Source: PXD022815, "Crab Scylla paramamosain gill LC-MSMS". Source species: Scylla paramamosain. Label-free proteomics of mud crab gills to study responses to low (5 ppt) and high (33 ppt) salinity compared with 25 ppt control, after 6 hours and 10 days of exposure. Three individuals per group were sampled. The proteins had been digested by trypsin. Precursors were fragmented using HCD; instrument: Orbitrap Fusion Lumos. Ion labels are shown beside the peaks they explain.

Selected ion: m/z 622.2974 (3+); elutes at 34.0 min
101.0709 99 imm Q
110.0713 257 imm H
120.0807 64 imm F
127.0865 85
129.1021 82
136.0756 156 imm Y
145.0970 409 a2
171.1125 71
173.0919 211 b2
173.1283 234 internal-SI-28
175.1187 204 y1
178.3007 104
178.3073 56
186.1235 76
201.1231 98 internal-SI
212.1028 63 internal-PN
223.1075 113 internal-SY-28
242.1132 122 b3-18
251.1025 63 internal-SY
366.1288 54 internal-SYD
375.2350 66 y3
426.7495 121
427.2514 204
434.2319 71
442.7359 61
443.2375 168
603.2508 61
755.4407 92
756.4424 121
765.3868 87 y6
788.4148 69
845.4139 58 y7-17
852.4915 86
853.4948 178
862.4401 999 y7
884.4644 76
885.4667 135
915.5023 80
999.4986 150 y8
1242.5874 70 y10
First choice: TASISYDQHPNFESLR
Conf.: probable, 90%
Formula: C81H121N23O28 | Monoisotopic mass: 1863.8751 Da | Precursor mass error: -2.6 ppm | Share of listed intensity explained: 64% | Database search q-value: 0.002 | Species: Scylla paramamosain | Measured neutral mass: 1863.870 Da